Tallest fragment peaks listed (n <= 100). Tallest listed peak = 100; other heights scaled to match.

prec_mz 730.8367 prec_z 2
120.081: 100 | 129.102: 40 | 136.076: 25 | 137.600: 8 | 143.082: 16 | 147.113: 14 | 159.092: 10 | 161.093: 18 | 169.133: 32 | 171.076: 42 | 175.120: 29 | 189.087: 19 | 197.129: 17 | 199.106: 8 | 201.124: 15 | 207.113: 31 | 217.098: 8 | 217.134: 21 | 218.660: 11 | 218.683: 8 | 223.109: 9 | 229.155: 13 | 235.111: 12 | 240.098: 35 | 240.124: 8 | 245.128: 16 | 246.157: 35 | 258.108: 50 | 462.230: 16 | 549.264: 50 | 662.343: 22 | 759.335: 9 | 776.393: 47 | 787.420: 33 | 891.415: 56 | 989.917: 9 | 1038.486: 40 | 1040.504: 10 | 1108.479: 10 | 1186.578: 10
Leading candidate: STSFFDNISSEAR
Match probability: 99%
Chemical formula: C62H93N17O24
Monoisotopic mass: 1459.6579 Da
Share of listed intensity explained: 56%
Cleavages seen: 9 of 12
Precursor neutral mass: 1459.659 Da
Peak assignments: 120.081: Imm-F; 161.093: a2; 171.076: b2-H2O; 175.120: y1; 189.087: b2; 201.124: int(IS); 246.157: y2; 258.108: b3-H2O; 462.230: y4; 549.264: y5; 662.343: y6; 776.393: y7; 891.415: y8; 1038.486: y9

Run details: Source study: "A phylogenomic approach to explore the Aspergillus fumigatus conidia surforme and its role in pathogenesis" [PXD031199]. Conditions of this sample: material: conidial surface peptides (trypsin shaving); medium: potato dextrose agar. Proteolytic enzyme: trypsin. The instrument was Q Exactive HF.